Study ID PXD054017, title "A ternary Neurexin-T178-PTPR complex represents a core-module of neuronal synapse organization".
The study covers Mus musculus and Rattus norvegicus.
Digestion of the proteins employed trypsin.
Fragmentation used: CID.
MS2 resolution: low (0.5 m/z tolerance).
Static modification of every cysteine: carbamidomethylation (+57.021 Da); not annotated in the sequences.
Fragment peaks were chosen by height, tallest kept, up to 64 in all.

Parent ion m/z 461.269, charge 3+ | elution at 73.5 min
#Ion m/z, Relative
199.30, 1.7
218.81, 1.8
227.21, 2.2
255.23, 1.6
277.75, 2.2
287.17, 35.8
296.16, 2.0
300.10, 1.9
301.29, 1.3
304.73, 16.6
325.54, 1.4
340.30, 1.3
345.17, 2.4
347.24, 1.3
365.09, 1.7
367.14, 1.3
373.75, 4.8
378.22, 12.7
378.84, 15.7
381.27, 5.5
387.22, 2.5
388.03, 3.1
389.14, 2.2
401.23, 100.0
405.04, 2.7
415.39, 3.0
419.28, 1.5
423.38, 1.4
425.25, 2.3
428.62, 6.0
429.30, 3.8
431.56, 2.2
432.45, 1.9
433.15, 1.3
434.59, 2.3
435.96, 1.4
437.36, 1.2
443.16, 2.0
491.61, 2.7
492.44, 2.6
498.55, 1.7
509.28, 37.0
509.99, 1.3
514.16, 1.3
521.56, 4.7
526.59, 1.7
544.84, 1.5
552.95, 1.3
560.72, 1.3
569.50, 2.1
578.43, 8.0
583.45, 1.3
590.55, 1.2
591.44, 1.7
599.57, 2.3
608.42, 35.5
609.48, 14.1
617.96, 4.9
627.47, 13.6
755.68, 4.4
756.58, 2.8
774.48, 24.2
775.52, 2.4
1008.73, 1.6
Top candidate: ILLWTFVQSFK (high)
Modified residues: none
Elemental formula: C70H104N14O15
Monoisotopic mass: 1380.7806 Da
Share of listed intensity explained: 41%
Cleavages seen: 5 of 10
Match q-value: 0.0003
Neutral mass: 1380.785 Da
Fragment annotation:
227.21 b2
304.73 y5++
378.22 y6++
381.27 y3
388.03 b6++
509.28 y4
569.50 y9-H2O++
578.43 y9++
608.42 y5
609.48 y5 iso1
627.47 b5
774.48 b6
775.52 b6 iso1